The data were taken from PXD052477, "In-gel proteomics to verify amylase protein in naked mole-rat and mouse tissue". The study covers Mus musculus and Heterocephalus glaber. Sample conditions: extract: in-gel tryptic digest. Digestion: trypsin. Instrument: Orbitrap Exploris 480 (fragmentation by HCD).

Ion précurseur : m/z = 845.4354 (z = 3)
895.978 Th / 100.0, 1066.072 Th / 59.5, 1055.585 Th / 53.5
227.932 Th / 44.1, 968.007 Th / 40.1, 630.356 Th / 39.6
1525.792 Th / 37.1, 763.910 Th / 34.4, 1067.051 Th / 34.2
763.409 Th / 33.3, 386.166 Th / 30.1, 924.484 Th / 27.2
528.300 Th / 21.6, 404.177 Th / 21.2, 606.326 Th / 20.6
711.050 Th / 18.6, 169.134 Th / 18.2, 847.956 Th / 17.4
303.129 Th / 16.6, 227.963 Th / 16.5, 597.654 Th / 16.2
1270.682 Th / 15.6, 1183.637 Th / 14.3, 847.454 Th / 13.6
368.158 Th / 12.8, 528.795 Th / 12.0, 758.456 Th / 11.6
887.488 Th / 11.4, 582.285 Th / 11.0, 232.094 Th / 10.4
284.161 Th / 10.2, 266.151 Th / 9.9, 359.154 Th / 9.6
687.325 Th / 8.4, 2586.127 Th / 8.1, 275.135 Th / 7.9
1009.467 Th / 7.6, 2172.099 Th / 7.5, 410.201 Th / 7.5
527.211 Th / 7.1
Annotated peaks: {"y6+": 630.356, "y7+ +K": 758.456, "y8+ +E": 887.488, "y10+ +PA": 1055.585, "y10++": 528.300, "y12+ +GA": 1183.637, "y13+ +S": 1270.682, "y16+ +PSA": 1525.792, "y16++": 763.409, "y18++ +PA": 847.454, "y19++ +P": 895.978, "y20++ +G": 924.484, "y21++ +S": 968.007, "y23++ +PV": 1066.072, "b3+ +SSG": 232.094, "b4+ +A": 303.129, "b5+ +T": 404.177, "b8+ +PVS": 687.325, "b5-H2O+": 386.166, "b7-H2O+": 582.285, "a4+": 275.135, "int PPA": 266.151, "int PVS": 284.161, "y16++ M+1": 763.910, "y18++ M+1": 847.956}
Peptide call: SSGATPVSGPPAPSASGAPAEKPTAVSR
Match confidence: 0.99
PTMs: none
Molecular formula: C107H176N32O39
Calculated mass: 2533.2772 Da
Bonds covered: 14 of 27
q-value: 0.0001
Residues the ladder does not order: S1-G3, P6-V7, P11-A12, P13-A15, G17-A18, P19-A20, P23-R28